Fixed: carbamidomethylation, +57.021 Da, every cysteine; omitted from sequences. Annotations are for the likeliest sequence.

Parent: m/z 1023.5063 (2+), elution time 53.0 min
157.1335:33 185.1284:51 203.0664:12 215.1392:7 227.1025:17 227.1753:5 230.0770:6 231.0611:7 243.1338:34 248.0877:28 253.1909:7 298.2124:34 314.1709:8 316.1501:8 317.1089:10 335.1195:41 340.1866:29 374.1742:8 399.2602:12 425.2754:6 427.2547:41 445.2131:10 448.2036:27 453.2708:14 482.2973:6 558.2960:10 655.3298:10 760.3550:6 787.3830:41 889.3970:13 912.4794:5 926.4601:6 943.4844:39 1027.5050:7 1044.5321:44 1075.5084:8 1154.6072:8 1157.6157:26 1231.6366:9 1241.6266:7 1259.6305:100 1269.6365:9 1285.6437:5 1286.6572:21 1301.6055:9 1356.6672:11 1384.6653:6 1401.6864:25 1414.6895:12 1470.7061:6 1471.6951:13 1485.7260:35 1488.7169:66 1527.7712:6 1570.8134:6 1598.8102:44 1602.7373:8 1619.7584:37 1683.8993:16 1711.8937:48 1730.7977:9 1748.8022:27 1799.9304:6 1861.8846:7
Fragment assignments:
248.09 → y2 +DN
335.12 → y3 +S
448.20 → y4 +I
787.38 → y7 +PEI
943.48 → y8 +R
1044.53 → y9 +T
1157.62 → y10 +L
1286.66 → y11 +E
1401.69 → y12 +D
1488.72 → y13 +S
1619.76 → y14 +M
1748.80 → y15 +E
1861.88 → y16 +I
185.13 → b2 +AI
298.21 → b3 +I
427.25 → b4 +E
558.30 → b5 +M
760.36 → b7 +SD
889.40 → b8 +E
1259.63 → b11 +LTR
1485.73 → b13 +PE
1598.81 → b14 +I
1711.89 → b15 +I
230.08 → y2-H2O
231.06 → y2-NH3
317.11 → y3-H2O
926.46 → y8-NH3
1027.51 → y9-NH3
1269.64 → y11-NH3
1384.67 → y12-NH3
1470.71 → y13-H2O
1471.70 → y13-NH3
1602.74 → y14-NH3
1730.80 → y15-H2O
1241.63 → b11-H2O
157.13 → a2
399.26 → a4
1231.64 → a11
1570.81 → a14
1683.90 → a15
203.07 → internal SD
215.14 → internal LT
227.10 → internal PE
227.18 → internal II
243.13 → internal IE
316.15 → internal ISD
340.19 → internal PEI
374.17 → internal IEM
453.27 → internal PEII
655.33 → internal PEIISD
Rank 1: AIIEMSDELTRPEIISDN
Estimated probability: 99%
PTMs: none
Calculated monoisotopic mass: 2044.9987 Da
Intensity explained: 91%
Cleavages seen: 14 of 17
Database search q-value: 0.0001
Protein match: DNA-directed RNA polymerase subunit omega (rpoZ, P74352)
Position in protein: 59-76
Protein's organism: Synechocystis sp.
Observed mass: 2044.998 Da
Residues whose order the peaks leave open: A1-I2, P12-E13, D17-N18

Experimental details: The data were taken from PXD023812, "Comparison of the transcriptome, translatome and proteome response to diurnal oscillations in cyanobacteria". Sample species: Synechocystis sp. PCC 6803 substr. GT-I. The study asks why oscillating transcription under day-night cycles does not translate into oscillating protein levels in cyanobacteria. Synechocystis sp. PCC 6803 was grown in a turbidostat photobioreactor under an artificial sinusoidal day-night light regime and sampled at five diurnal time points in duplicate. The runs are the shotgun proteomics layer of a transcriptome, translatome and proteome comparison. Recorded for this sample: strain: PCC 6803 substrain GT-I; material: cells; medium: BG-11; setting: turbidostat photobioreactor, artificial day-night light regime, 7% CO2. Proteins were digested with trypsin. These are HCD spectra acquired on Q Exactive HF.